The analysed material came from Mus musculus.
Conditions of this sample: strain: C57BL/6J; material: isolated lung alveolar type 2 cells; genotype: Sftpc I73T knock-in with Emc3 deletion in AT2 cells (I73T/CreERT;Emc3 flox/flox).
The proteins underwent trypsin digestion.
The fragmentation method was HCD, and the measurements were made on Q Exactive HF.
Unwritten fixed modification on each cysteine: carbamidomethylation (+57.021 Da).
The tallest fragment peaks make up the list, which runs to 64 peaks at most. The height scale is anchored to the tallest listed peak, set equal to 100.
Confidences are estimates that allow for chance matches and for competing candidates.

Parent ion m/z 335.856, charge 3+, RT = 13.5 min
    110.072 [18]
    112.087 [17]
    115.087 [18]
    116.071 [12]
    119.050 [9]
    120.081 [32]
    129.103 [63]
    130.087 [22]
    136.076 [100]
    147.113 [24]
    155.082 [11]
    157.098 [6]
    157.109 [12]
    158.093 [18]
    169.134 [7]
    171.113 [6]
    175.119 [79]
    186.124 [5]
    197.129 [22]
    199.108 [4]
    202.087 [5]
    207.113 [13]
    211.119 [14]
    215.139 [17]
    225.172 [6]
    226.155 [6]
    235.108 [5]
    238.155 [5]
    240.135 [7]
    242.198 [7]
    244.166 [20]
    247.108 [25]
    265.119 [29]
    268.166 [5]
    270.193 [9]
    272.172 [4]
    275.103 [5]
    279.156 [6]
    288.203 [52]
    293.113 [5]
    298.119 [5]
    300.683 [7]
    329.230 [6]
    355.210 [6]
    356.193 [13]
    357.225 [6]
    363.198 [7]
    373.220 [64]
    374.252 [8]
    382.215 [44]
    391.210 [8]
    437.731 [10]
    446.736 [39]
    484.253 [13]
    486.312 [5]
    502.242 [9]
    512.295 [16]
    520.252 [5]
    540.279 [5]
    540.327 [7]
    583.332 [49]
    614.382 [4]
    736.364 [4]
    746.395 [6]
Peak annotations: 112.087 [immonium R-NH3], 136.076 [immonium Y], 157.109 [y1-H2O], 158.093 [y1-NH3], 171.113 [PT-CO internal], 175.119 [y1], 199.108 [PT internal], 207.113 [YA-CO internal], 215.139 [a2], 235.108 [YA internal], 265.119 [EY-CO internal], 275.103 [EY-H2O internal], 293.113 [EY internal], 300.683 [y5^2], 355.210 [y3-H2O], 356.193 [y3-NH3], 373.220 [y3], 382.215 [y6^2], 391.210 [YAR internal], 437.731 [y7-H2O^2], 446.736 [y7^2], 512.295 [y4-NH3], 520.252 [EYAR internal], 583.332 [y5-NH3], 746.395 [y6-NH3]
Likeliest peptide: IEYARPTR, 99%
Modifications: none
Share of listed intensity explained: 54%
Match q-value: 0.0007
Protein: Heterogeneous nuclear ribonucleoprotein L-like (Hnrnpll, Q921F4)
Position in protein: 288-295
Neutral mass: 1004.546 Da
Order not shown by the fragments: A4-R5, P6-T7